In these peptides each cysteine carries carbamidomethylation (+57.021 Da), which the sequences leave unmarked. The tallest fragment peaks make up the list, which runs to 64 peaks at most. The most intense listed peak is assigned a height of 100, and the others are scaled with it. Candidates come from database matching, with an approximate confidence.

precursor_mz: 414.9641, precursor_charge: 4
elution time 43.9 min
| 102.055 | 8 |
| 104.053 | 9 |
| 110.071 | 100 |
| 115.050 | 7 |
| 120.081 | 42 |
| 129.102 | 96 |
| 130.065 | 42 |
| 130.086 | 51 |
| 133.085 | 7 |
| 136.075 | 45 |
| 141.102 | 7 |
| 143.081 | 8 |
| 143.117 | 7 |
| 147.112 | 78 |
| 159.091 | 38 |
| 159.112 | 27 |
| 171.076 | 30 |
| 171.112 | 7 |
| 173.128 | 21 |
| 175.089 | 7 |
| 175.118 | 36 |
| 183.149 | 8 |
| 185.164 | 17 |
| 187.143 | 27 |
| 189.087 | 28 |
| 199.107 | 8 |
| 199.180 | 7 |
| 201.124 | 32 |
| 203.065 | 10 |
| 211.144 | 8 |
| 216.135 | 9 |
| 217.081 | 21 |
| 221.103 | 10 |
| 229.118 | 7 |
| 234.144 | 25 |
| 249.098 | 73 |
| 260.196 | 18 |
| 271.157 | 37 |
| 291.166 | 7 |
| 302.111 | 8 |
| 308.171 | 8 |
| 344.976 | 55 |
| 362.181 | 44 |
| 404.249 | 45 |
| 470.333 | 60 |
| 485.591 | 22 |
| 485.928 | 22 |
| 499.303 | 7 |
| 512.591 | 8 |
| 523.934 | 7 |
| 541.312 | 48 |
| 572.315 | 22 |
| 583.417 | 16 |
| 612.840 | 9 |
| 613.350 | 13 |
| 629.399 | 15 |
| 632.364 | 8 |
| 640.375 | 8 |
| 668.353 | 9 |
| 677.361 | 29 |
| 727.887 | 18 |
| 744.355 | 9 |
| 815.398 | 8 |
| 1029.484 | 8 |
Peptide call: SN[+0.9840]TEERLWVHGLSK (confidence 0.99)
Formula: C72H113N21O24
Monoisotopic mass: 1655.8267 Da
Precursor mass error: +0.3 ppm
Intensity explained: 44%
Bonds covered: 9 of 13
Species: Homo sapiens
Residues the ladder does not order: E5-W8, G11-L12
Interpreted peaks:
m/z 102.055: immonium E
m/z 110.071: immonium H
m/z 129.102: y1-H2O
m/z 130.086: y1-NH3
m/z 147.112: y1
m/z 159.091: immonium W
m/z 203.065: b2
m/z 216.135: y2-H2O
m/z 234.144: y2
m/z 271.157: y5 2+
m/z 308.171: HGL internal
m/z 404.249: y4
m/z 485.591: y12 3+
m/z 485.928: y12 3+ isotope
m/z 523.934: y13 3+
m/z 541.312: y5
m/z 612.840: y10 2+
m/z 640.375: y6
m/z 668.353: y11-H2O 2+
m/z 677.361: y11 2+
m/z 727.887: y12 2+

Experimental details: Sample organism: Homo sapiens. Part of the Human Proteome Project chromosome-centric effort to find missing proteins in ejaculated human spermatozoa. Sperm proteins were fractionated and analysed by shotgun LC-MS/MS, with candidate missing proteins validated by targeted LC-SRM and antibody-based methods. Experimental condition: material: ejaculated spermatozoa. Fragmentation was carried out by HCD.